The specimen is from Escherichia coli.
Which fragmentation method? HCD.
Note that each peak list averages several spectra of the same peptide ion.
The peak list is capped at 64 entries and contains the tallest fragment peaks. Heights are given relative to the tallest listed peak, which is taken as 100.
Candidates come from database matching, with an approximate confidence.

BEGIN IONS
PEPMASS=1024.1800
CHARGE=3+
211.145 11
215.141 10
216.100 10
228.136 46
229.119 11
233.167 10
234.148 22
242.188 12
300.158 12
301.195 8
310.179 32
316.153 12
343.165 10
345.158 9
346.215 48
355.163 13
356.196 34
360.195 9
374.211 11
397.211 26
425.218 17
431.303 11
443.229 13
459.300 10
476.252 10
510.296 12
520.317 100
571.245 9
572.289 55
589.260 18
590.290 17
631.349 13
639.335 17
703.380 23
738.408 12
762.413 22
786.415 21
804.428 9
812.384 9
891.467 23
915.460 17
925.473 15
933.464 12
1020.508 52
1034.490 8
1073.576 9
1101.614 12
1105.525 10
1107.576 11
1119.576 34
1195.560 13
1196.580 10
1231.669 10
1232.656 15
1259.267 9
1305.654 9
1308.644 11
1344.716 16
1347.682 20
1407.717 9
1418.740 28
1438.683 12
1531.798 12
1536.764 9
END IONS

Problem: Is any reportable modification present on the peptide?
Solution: Modified: yes (carbamidomethylation on the N-terminus).

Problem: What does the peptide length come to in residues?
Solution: Number of residues: 26.

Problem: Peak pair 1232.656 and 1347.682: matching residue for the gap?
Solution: A gap of 115.026 fits aspartate (D), residue mass 115.027.

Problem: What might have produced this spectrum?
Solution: [Carbamidomethyl]-AVQSFLTELDNYTLADLVEENQPLYK
Posterior probability: 99%
Close rivals: none found

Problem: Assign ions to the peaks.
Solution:
211.145  int PL
215.141  int LT
216.100  int QS
228.136  b(2)
229.119  int LD
300.158  int LAD
310.179  y(2)
343.165  int LDN
356.196  b(3)
374.211  int PLY
425.218  b(4)-H2O
443.229  b(4)
476.252  int QSFL
520.317  y(4)
572.289  b(5)-H2O
590.290  b(5)
631.349  y(5)-NH3
703.380  b(6)
762.413  y(6)
786.415  b(7)-H2O
804.428  b(7)
891.467  y(7)
915.460  b(8)-H2O
933.464  b(8)
1020.508  y(8)
1119.576  y(9)
1232.656  y(10)
1305.654  y(22)-H2O++
1347.682  y(11)
1418.740  y(12)
1438.683  b(12)
1531.798  y(13)

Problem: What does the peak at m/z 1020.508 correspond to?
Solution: The signal at m/z 1020.508 is annotated y(8): the last 8 residues (EENQPLYK), charge 1+.